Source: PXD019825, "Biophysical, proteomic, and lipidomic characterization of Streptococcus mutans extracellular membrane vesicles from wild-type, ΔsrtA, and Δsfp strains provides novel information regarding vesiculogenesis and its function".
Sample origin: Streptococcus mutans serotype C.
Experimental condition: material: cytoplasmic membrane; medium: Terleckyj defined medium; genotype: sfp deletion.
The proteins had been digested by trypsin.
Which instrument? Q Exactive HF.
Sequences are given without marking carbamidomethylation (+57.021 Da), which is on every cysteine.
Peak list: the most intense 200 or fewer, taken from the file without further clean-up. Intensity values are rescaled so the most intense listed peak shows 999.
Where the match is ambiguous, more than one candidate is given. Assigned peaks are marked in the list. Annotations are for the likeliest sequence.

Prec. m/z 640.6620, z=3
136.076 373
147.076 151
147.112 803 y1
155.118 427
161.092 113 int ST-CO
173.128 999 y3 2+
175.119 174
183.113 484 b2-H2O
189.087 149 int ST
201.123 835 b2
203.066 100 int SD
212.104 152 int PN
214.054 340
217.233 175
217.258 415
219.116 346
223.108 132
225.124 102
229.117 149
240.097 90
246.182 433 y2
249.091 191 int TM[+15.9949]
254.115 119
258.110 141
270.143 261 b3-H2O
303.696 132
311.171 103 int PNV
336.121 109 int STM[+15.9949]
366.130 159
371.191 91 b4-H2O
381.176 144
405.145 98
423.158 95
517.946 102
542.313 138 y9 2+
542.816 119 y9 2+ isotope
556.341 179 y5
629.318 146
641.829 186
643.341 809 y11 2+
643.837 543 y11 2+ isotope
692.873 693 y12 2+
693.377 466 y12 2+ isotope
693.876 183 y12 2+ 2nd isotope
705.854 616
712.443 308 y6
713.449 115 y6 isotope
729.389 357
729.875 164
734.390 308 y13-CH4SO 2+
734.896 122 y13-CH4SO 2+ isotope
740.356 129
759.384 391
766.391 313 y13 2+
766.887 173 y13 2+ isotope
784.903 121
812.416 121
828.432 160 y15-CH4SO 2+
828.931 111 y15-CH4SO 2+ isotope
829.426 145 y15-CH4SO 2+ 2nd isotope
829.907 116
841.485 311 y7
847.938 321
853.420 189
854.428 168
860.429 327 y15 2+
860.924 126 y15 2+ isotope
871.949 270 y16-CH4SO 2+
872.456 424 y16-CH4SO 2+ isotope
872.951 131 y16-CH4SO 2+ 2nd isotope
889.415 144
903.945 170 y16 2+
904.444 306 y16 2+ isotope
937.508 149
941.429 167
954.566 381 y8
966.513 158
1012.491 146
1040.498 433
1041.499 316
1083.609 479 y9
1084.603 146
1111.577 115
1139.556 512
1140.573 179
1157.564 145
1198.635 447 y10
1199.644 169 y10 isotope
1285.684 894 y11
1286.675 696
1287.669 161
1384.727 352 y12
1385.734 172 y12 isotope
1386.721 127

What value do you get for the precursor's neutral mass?
From (m/z − 1.00728) × 3 we get 1918.964 Da.

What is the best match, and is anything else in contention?
LSSTM[+15.9949]VSDELERPNVVK (firm)